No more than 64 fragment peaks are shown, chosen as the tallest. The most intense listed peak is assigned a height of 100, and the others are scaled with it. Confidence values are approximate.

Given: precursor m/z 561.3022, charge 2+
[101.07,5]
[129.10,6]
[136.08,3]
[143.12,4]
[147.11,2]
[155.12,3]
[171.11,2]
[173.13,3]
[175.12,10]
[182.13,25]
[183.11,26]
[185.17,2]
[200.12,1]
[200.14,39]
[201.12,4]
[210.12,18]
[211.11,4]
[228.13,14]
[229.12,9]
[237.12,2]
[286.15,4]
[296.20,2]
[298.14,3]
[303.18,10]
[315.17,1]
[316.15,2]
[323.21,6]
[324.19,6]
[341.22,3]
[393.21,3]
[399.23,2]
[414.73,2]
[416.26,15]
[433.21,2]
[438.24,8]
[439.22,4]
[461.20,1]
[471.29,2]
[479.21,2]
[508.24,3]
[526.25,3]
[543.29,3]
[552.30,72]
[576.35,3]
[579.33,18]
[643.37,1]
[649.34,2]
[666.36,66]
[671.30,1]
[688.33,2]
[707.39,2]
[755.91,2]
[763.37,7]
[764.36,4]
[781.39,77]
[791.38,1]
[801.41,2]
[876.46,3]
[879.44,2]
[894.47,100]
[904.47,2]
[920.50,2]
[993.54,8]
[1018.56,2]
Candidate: QVLDSYIQR, probability 0.99
Elemental formula: C49H80N14O16 | Matched intensity: 82% | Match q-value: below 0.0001 | Taxon: Cellulophaga lytica | Residues the ladder does not order: none
Identified fragments:
ion	m/z
y1	175.12
y2	303.18
y3	416.26
y4	579.33
y5	666.36
y6	781.39
y7	894.47
y8	993.54
b2	228.13
b3	341.22
y2-NH3	286.15
y3-NH3	399.23
y5-NH3	649.34
y6-H2O	763.37
y6-NH3	764.36
y7-H2O	876.46
b2-H2O	210.12
b2-NH3	211.11
b3-H2O	323.21
b3-NH3	324.19
b4-H2O	438.24
b4-NH3	439.22
b5-NH3	526.25
b6-H2O	688.33
b7-H2O	801.41
a1	101.07
a2	200.14
p-H2O 2+	552.30
internal LD-CO	201.12
internal LD	229.12
internal LDS-H2O	298.14
internal LDS	316.15
Y immonium	136.08

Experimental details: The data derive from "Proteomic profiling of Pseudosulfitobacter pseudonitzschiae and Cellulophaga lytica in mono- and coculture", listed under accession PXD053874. The study covers Cellulophaga lytica and Pseudosulfitobacter pseudonitzschiae. Recorded for this sample: material: cells from agar colonies; medium: RMAR agar (1.2% agar). The peptides come from proteins digested with trypsin. Instrument: Orbitrap Exploris 480; fragmentation: HCD.